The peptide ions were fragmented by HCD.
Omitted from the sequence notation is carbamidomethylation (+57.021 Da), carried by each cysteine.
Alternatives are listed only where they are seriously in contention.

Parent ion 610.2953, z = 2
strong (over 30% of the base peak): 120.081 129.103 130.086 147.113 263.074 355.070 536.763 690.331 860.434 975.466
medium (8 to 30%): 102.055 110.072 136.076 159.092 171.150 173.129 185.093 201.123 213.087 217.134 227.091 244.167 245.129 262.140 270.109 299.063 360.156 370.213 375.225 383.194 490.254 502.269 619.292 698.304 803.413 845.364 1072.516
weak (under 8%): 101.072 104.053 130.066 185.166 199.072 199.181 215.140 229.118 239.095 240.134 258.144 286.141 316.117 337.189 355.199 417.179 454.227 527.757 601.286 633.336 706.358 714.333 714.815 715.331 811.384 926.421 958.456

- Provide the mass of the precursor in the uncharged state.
  Taking the proton mass 1.00728 off the m/z and then multiplying by 2 gives 1218.576 Da.

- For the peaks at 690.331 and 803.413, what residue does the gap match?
  The gap comes to 113.082. The residue that fits is leucine or isoleucine (L/I), residue mass 113.084.

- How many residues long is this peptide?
  Residue count: 11.

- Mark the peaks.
    147.113 y1
  262.140 y2
  375.225 y3
  490.254 y4
  619.292 y5
  690.331 y6
  803.413 y7
  860.434 y8
  975.466 y9
  1072.516 y10
  536.763 y10^2
  245.129 b2
  360.156 b3
  417.179 b4
  845.364 b8
  958.456 b9
  129.103 y1-H2O
  130.086 y1-NH3
  527.757 y10-H2O^2
  217.134 a2
  601.286 precursor-H2O^2
  185.093 int PD-CO
  201.123 int DI-CO
  213.087 int PD
  229.118 int DI
  270.109 int PDG
  286.141 int DGL
  316.117 int AED
  383.194 int PDGL
  454.227 int PDGLA
  102.055 imm(E)
  120.081 imm(F)

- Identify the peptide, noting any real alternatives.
  FPDGLAEDIDK
Match confidence: high, 99%
Could also be: nothing close

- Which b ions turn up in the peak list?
  b2, b3, b4, b8 and b9.

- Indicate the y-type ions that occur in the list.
  y1, y2, y3, y4, y5, y6, y7, y8, y9 and y10.

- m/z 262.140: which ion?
  Peak m/z 262.140 -> y2: the last 2 residues (DK), charge 1+.